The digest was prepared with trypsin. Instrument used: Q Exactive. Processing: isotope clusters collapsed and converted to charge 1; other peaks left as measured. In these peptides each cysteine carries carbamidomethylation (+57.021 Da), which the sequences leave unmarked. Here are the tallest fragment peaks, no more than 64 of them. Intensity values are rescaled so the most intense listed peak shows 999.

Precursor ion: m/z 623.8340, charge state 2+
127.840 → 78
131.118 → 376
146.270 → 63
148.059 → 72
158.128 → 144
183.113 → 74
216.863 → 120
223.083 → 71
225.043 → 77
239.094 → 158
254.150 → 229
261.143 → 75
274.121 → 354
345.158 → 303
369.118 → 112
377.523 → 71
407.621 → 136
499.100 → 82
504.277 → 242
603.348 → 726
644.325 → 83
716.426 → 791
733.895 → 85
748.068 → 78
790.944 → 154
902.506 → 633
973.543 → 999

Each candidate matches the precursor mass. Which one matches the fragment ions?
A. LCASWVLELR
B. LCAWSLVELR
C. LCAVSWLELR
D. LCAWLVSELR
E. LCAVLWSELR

LCAWLVSELR (D).

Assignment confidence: high
Peak annotations:
b2: 274.121
b3: 345.158
y4: 504.277
y5: 603.348
b5: 644.325
y6: 716.426
y7: 902.506
y8: 973.543